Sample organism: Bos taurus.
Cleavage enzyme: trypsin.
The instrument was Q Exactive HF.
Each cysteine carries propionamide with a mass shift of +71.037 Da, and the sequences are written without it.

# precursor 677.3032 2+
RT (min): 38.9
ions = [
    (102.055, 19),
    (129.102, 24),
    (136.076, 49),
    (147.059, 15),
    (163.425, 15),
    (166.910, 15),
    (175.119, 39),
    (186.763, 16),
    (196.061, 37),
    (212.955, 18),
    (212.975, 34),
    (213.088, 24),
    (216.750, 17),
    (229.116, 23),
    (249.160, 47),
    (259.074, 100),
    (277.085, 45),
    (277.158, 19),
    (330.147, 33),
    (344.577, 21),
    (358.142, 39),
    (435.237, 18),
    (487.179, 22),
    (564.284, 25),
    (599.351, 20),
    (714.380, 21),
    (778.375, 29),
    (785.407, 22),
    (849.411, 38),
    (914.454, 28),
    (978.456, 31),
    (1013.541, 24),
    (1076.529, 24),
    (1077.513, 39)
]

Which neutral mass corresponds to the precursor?
1352.592 Da = 2 × (m/z − 1.00728).

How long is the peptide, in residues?
It has 11 residues.

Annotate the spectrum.
y(1) +R (175.119), y(3) +LM(ox) (435.237), y(4) +E (564.284), y(6) +DV (778.375), y(7) +A (849.411), y(8) +E (978.456), y(9) +V (1077.513), b(2) +EM(ox) (277.085), y(5)-64 (599.351), y(6)-64 (714.380), y(8)-64 (914.454), b(2)-64 (213.088), b(2)-18 (259.074), b(3)-18 (358.142), b(4)-18 (487.179), a(1) (102.055), int. VE (229.116)

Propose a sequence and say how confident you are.
EM(ox)VEADVELM(ox)R (high)

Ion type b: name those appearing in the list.
b2.

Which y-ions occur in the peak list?
y1, y3, y4, y6, y7, y8 and y9.